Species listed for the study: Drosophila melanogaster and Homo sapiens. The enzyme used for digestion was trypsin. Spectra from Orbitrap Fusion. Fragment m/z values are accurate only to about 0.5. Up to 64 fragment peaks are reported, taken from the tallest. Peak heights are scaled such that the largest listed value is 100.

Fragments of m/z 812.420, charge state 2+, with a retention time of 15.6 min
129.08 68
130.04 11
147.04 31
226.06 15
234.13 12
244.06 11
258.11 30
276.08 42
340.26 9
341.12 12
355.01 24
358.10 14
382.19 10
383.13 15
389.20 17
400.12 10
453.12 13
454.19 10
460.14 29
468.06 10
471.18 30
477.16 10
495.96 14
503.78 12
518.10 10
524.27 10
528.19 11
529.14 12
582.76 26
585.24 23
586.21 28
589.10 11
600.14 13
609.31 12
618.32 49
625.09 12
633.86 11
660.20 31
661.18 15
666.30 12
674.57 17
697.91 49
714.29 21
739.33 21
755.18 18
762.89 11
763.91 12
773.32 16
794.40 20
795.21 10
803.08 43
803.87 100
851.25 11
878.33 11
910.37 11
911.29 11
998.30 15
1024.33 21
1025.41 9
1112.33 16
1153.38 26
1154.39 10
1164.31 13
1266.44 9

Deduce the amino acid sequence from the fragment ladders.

Precursor at m/z 812.420 and 2+, hence neutral mass 1622.825 Da.

y series from the C-terminal end, starting value H2O + H+ (19.018):
y1 147.04: +128.02 = K/Q
y2 276.08: +129.04 = E
y3 389.20: +113.12 = L/I
y4 460.14: +70.94 = A
y5 589.10: +128.96 = E
y6 660.20: +71.10 = A
y7 773.32: +113.12 = L/I
y8 910.37: +137.05 = H
y9 1024.33: +113.96 = N
y10 1153.38: +129.05 = E
y11 1266.44: +113.06 = L/I
From the end of the y ladder to the whole peptide (MH+): 357.39 = residues not identified by this step

b ladder as read from the N-terminus, with a proton (1.007) as the base:
b(n) 358.10: +357.09 = residues not identified by this step
b(n) 471.18: +113.08 = L/I
b(n) 600.14: +128.96 = E
b(n) 714.29: +114.15 = N
b(n) 851.25: +136.96 = H

What the steps support is [357.09 Da]LENHLAEALE(K/Q); they leave the rest open. L = Leu or Ile.

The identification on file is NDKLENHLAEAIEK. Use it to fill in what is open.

The gap of 357.09 is NDK, calculated 357.165.
The peptide's calculated mass is 1622.826 Da.

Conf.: confident, 99%
Peak annotations: y1-H2O = 129.08, y1 = 147.04, y2 = 276.08, b3-NH3 = 341.12, b3 = 358.10, y3 = 389.20, b4-H2O = 453.12, y4 = 460.14, b4 = 471.18, y5 = 589.10, b5 = 600.14, b11(2+) = 618.32, y11(2+) = 633.86, y6 = 660.20, y6 isotope = 661.18, y12(2+) = 697.91, b6 = 714.29, y7 = 773.32, parent-H2O(2+) = 803.87, b7 = 851.25, y8 = 910.37, y9 = 1024.33, y9 isotope = 1025.41, y10 = 1153.38, y10 isotope = 1154.39, y11 = 1266.44